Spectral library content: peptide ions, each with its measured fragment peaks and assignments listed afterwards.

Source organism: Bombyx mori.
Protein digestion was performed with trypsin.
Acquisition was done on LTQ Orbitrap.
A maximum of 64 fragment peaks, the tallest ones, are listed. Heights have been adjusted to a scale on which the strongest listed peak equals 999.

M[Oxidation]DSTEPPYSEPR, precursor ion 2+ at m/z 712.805
845.412 / 999 = y7
200.811 / 744
580.190 / 336 = b5
562.173 / 180 = b5-H2O
1245.169 / 162
227.940 / 151
464.263 / 130
694.789 / 123
803.245 / 103
341.092 / 90
668.540 / 89
356.156 / 84
544.168 / 84
285.929 / 81
407.729 / 76
974.453 / 75 = y8
345.574 / 74
365.946 / 73
609.359 / 68
331.243 / 66
1079.771 / 66
470.373 / 65
272.171 / 65 = y2
488.244 / 63 = y4
445.697 / 59
674.001 / 59
677.350 / 57
1075.506 / 56 = y9
633.162 / 56
781.682 / 55
587.131 / 54
311.295 / 53
1424.611 / 48
457.109 / 45
937.355 / 44 = b8
684.400 / 41
508.373 / 41
696.397 / 37
917.390 / 35
206.340 / 34
1153.432 / 34 = b10
350.101 / 33 = b3
199.232 / 32
1080.832 / 32
453.268 / 31
516.033 / 30
526.157 / 30
330.263 / 30
1143.831 / 29
685.784 / 28
597.363 / 28
607.404 / 27
263.069 / 25 = b2
638.384 / 25
288.202 / 25
285.542 / 25
1024.397 / 24 = b9
1091.769 / 23
276.265 / 22
261.150 / 22
299.558 / 22
1162.531 / 21 = y10
611.339 / 21
491.144 / 21
Confidence: 0.99